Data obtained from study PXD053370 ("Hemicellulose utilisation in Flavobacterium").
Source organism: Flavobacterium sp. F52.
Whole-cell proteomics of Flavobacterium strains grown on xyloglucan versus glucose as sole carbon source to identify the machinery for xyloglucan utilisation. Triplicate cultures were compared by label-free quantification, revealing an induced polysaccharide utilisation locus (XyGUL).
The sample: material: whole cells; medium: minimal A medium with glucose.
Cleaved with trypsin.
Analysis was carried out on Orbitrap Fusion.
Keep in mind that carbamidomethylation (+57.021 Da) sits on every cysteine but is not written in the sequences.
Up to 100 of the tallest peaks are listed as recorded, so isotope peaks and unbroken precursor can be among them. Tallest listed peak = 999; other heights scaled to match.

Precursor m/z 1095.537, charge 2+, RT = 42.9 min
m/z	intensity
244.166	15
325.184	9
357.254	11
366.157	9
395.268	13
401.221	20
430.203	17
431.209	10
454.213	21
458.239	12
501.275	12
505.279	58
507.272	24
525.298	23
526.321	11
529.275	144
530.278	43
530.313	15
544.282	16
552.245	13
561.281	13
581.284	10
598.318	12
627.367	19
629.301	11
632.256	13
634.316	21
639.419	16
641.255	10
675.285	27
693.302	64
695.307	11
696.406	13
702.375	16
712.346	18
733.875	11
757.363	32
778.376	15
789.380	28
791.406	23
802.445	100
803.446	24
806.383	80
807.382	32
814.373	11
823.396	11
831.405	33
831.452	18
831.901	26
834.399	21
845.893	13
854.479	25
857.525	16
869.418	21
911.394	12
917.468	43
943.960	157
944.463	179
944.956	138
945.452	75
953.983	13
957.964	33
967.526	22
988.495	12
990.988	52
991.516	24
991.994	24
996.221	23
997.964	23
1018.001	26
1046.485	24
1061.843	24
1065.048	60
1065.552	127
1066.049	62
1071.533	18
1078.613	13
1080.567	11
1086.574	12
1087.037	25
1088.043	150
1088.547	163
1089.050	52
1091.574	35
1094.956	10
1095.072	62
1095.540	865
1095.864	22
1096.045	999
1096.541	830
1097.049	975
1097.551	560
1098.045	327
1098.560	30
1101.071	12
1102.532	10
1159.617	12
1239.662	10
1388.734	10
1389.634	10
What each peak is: {"505.279": "y5", "802.445": "y8", "917.468": "y9", "831.405": "y16++", "943.960": "y19++", "401.221": "b4", "458.239": "b5", "529.275": "b6", "757.363": "b8", "1095.540": "precursor++", "454.213": "int. PGAPM", "525.298": "int. PSIGGI", "632.256": "int. PMGMSQ", "530.278": "b6 M+1", "803.446": "y8 M+1", "831.901": "y16++ M+1", "944.463": "y19++ M+1", "1096.045": "precursor++ M+1", "1096.541": "precursor++ M+2", "1097.049": "precursor++ M+3"}
Proposed sequence: VGFPGAPMGMSQLDPSIGGIMK
Confidence: 90%
Mods: none
Intensity explained: 60%
Backbone bonds with an ion: 8 of 21
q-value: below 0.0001
Observed mass: 2189.059 Da